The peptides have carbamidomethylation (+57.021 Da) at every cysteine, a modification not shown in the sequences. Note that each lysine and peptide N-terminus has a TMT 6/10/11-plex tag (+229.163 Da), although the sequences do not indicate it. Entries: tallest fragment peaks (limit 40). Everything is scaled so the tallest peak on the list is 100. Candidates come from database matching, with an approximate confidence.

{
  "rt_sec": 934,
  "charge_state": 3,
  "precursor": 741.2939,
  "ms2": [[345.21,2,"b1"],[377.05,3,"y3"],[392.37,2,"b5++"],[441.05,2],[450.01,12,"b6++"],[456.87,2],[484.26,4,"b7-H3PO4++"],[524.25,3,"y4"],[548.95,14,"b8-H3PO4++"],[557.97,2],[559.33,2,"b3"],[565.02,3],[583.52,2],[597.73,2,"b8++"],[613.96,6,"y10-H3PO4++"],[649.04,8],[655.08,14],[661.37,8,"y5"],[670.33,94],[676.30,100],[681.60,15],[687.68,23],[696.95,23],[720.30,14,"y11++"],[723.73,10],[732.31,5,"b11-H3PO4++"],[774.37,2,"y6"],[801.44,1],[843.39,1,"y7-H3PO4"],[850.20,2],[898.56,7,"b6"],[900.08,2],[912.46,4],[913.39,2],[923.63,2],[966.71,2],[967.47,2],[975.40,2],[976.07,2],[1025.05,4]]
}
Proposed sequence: DLTHSDS(ph)ESS(ph)LHM(ox)SDR
Probability correct: 0.55
Could also be: DLTHSDS(ph)ES(ph)SLHM(ox)SDR (confidence 0.30); DLTHSDSES(ph)S(ph)LHM(ox)SDR (confidence 0.10)
Too few site-determining ions to place the modification firmly.
Protein: Stromal interaction molecule 1 (STIM1, Q13586)
Taxon: Homo sapiens
Precursor neutral mass: 2220.860 Da

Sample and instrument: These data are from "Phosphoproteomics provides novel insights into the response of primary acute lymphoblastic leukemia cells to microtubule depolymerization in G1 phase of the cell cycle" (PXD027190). Organism: Homo sapiens. The digesting enzyme was trypsin. Mass spectrometer used: Orbitrap Fusion Lumos. Fragment m/z values are accurate only to about 0.5.